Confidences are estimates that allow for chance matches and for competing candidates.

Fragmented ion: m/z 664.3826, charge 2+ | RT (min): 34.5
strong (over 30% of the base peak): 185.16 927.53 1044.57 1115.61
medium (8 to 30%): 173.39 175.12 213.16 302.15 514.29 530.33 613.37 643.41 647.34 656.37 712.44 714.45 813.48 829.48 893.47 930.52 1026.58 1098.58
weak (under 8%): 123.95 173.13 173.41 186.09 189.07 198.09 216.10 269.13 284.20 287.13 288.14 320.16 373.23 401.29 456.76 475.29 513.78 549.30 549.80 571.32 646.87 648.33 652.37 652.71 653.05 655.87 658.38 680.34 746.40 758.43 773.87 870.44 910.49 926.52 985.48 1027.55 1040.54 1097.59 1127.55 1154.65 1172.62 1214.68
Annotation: 175.12 y1 +R | 401.29 y3 +LL | 530.33 y4 +E | 643.41 y5 +I | 714.45 y6 +A | 829.48 y7 +D | 930.52 y8 +T | 1044.57 y9 +N | 1115.61 y10 +A | 1214.68 y11 +V | 213.16 b2 +LV | 284.20 b3 +A | 456.76 y8-H2O^2 | 1027.55 y9-NH3 | 513.78 y9-H2O^2 | 1097.59 y10-H2O | 1098.58 y10-NH3 | 549.30 y10-H2O^2 | 549.80 y10-NH3^2 | 185.16 a2 | 655.87 prec-NH3^2 | 186.09 int. AN | 198.09 int. NT-H2O | 216.10 int. NT | 269.13 int. ANT-H2O | 287.13 int. ANT
Putative peptide: LVANTDAIELLR (confidence 99%)
Modified residues: none | Calculated mass: 1326.7507 Da | Precursor error: -0.1 ppm | Share of listed intensity explained: 61% | Cleavages seen: 10 of 11 | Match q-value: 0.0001 | Protein's organism: Ferrimicrobium acidiphilum | Neutral mass: 1326.751 Da

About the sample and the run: Taxon: Ferrimicrobium acidiphilum DSM 19497. Conditions of this sample: run type: fraction series; strain: DSM 19497; material: cells; fraction: basic reverse phase fraction 11. Proteolysis: trypsin. Spectra from Orbitrap Fusion, fragmentation method HCD.